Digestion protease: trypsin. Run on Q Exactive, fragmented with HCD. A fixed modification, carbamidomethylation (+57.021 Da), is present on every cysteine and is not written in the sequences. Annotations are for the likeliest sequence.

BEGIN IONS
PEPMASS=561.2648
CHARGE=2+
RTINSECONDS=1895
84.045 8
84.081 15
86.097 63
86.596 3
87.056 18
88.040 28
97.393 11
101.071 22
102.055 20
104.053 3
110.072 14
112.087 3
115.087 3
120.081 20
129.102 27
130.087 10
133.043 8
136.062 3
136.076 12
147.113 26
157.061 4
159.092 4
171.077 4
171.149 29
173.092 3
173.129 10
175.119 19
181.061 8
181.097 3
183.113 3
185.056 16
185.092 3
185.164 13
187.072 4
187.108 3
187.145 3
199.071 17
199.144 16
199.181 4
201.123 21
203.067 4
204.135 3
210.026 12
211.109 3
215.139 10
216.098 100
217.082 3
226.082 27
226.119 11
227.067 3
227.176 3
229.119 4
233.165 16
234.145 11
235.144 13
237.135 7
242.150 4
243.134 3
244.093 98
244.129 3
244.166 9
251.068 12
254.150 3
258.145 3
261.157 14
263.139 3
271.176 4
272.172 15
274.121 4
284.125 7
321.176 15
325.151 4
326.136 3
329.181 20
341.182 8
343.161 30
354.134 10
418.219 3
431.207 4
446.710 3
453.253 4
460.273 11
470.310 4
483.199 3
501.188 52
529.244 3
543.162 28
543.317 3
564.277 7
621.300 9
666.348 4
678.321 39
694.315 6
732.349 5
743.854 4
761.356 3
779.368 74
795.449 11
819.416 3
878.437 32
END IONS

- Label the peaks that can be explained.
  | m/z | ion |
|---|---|
| 147.113 | y1 |
| 234.145 | y2 |
| 321.176 | y3 |
| 564.277 | y5 |
| 621.300 | y6 |
| 678.321 | y7 |
| 779.368 | y8 |
| 878.437 | y9 |
| 244.093 | b2 |
| 343.161 | b3 |
| 129.102 | y1-H2O |
| 130.087 | y1-NH3 |
| 761.356 | y8-H2O |
| 431.207 | y9-NH3^2 |
| 226.082 | b2-H2O |
| 227.067 | b2-NH3 |
| 325.151 | b3-H2O |
| 326.136 | b3-NH3 |
| 87.056 | a1 |
| 216.098 | a2 |
| 258.145 | internal VTG |
| 84.045 | Imm-E-H2O |
| 84.081 | Imm-K-NH3 |
| 102.055 | Imm-E |
| 159.092 | Imm-W |

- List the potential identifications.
  NEVTGGGWSSK
Certainty: near certain
Close rivals: none in contention

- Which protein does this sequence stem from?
  Protein SEC13 homolog (PLOB_00010509, A0ABN8QT38), residues 245 to 255.